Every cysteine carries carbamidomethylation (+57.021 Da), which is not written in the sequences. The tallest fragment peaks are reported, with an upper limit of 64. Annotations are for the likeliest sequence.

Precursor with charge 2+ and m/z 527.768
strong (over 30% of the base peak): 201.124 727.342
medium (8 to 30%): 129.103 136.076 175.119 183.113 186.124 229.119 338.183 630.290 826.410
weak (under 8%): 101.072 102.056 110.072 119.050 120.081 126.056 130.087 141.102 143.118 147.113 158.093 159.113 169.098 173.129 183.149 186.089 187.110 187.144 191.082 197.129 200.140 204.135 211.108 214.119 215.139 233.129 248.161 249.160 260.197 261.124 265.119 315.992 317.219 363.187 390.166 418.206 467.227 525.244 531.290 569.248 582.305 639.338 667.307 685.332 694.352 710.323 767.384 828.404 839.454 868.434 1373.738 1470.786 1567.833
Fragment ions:
| m/z | ion |
|---|---|
| 175.119 | y1 |
| 338.183 | y2 |
| 467.227 | y3 |
| 630.290 | y4 |
| 727.342 | y5 |
| 826.410 | y6 |
| 229.119 | b2 |
| 158.093 | y1-NH3 |
| 211.108 | b2-H2O |
| 102.056 | a1 |
| 201.124 | a2 |
| 197.129 | internal VP |
| 233.129 | internal PY-CO |
| 261.124 | internal PY |
| 390.166 | internal PYE |
| 136.076 | Y immonium |
Sequence: EVVPYEYR, 90%
PTMs: none
Molecular formula: C49H71N11O15
Calculated mass: 1053.5131 Da
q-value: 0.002
From protein: Valine--tRNA ligase, mitochondrial (Tb06.26G9.740, Q587B4)
Protein's organism: Trypanosoma brucei
Neutral mass: 1053.521 Da

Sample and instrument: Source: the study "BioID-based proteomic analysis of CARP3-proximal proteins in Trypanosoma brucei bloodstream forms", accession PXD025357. Sample: Trypanosoma brucei. The sample: material: cells; time: bloodstream form. Protein digestion was performed with trypsin. Source instrument: Q Exactive. Charge deconvolution was applied to those fragments whose charge was readable.